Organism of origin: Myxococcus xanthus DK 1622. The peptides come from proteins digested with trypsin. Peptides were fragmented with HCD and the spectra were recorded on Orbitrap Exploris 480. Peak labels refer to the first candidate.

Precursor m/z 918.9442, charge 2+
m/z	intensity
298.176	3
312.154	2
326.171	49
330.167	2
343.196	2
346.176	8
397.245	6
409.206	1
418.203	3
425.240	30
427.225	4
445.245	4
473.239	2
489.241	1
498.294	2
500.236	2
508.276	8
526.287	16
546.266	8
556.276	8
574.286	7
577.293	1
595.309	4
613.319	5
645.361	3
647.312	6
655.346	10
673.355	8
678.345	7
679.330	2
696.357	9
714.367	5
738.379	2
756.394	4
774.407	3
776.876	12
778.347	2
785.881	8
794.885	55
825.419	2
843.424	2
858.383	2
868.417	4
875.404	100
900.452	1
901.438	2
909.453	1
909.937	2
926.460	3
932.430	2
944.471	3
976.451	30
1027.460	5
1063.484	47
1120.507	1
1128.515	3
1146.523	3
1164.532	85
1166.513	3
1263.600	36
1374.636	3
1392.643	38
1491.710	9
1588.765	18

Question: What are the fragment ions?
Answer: y3 +NER = 418.203; y4 +A = 489.241; y5 +G = 546.266; y6 +T = 647.312; y7 +M = 778.347; y8 +P = 875.404; y9 +T = 976.451; y10 +S = 1063.484; y11 +T = 1164.532; y12 +V = 1263.600; y13 +E = 1392.643; y14 +V = 1491.710; y15 +P = 1588.765; y15^2 = 794.885; y16^2 +F = 868.417; b3 +TFP = 346.176; b4 +V = 445.245; b5 +E = 574.286; b6 +V = 673.355; b7 +T = 774.407; y8-NH3 = 858.383; y11-H2O = 1146.523; y13-H2O = 1374.636; y15-H2O^2 = 785.881; b5-H2O = 556.276; b6-H2O = 655.346; b7-H2O = 756.394; b8-H2O = 843.424; b9-H2O = 944.471; a6 = 645.361; prec-H2O^2 = 909.937; internal EVT-H2O = 312.154; internal PVE = 326.171; internal EVT = 330.167; internal PVEV = 425.240; internal FPVE = 473.239; internal PVEVT = 526.287; internal PVEVTS = 613.319

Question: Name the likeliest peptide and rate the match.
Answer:
- TFPVEVTSTPMTGANER (99%)

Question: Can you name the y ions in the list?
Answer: y3, y4, y5, y6, y7, y8, y9, y10, y11, y12, y13, y14, y15 and y16.

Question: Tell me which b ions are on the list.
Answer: b3, b4, b5, b6 and b7.

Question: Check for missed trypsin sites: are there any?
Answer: No.

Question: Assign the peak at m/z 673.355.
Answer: m/z 673.355 corresponds to b6, i.e. the first 6 residues (TFPVEV), charge 1+.